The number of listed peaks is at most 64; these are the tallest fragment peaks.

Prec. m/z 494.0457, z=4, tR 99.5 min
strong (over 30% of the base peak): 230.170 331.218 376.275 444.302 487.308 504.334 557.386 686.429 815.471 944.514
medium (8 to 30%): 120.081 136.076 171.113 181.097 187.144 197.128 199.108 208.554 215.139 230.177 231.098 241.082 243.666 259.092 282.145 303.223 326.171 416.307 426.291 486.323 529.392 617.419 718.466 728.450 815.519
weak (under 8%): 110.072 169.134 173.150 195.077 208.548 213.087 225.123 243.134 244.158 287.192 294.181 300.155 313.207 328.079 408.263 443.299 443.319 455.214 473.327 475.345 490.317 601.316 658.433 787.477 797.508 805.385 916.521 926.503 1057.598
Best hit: [TMT6plex]-TILEEEITPTIQK[TMT6plex]
P(correct): 99%
Alternatives: -
PTMs: a TMT 6/10/11-plex tag on the N-terminus and a TMT 6/10/11-plex tag on K13
Molecular formula: C83[13C]8H155N17[15N]2O28
Calculated mass: 1972.1498 Da
Precursor error: +2.0 ppm
From protein: Structural maintenance of chromosomes protein 2 (SMC2, O95347)
Protein's organism: Homo sapiens
Precursor neutral mass: 1972.154 Da
Order taken from the database: none
Fragment assignments:
444.302	b2
376.275	y1
504.334	y2
331.218	b1
557.386	b3
230.170	whole tag
686.429	b4
944.514	b6
487.308	y2-NH3
815.471	b5
617.419	y3
171.113	int. TP-CO
815.519	y5
199.108	int. TP
416.307	a2
241.082	int. EE-H2O
215.139	int. IT
259.092	int. EE
181.097	int. TP-H2O
718.466	y4
197.128	int. IT-H2O
187.144	int. IT-CO
282.145	int. TPT-H2O
303.223	a1
231.098	int. EE-CO
426.291	b2-H2O
486.323	y2-H2O
529.392	a3
244.158	y2-NH3²⁺
408.263	y5²⁺
787.477	a5
916.521	a6
243.134	int. LE
658.433	a4
1057.598	b7
926.503	b6-H2O
797.508	y5-H2O
300.155	int. TPT
225.123	int. LE-H2O

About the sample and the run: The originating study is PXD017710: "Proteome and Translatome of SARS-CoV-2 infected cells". Sample source (organism): Homo sapiens. The sample: run type: fraction series; material: cells; fraction: 3. Digestion of the proteins employed trypsin. Which instrument and fragmentation? Q Exactive HF and HCD.